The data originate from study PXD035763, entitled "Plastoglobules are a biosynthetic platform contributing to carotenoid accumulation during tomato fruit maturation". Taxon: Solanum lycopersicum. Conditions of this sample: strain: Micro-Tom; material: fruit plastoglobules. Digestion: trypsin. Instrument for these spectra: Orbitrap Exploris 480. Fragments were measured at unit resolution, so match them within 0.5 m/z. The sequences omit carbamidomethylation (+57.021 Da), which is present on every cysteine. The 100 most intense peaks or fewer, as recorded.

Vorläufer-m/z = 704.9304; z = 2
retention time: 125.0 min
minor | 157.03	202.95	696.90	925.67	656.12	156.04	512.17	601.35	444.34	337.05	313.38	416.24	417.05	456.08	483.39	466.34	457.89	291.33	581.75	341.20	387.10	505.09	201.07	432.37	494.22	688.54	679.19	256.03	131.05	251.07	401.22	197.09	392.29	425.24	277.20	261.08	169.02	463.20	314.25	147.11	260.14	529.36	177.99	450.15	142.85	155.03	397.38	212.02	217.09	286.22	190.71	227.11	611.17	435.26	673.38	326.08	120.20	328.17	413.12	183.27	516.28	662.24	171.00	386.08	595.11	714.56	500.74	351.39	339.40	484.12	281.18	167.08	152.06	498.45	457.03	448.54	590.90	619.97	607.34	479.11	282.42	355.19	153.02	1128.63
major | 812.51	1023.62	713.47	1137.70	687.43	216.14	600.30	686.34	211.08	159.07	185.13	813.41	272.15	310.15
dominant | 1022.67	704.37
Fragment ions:
416.24	y4
529.36	y5 +I
600.30	y6 +A
713.47	y7 +I
812.51	y8 +V
925.67	y9 +I
1022.67	y10 +P
1137.70	y11 +D
159.07	b2 +SA
272.15	b3 +L
387.10	b4 +D
484.12	b5 +P
157.03	y1-H2O
328.17	y3-NH3
131.05	a2
714.56	y7 13C
813.41	y8 13C
1023.62	y10 13C
Top hit: SALDPIVIAIALGR [0.99]
Modifications: none; Formula: C64H113N17O18; Share of listed intensity explained: 32%; Cleavages seen: 9 of 13; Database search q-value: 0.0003; From protein: Phospholipid/glycerol acyltransferase domain-containing protein (LOC101254424, A0A3Q7F5E5); Taxon: Solanum lycopersicum; Precursor neutral mass: 1407.846 Da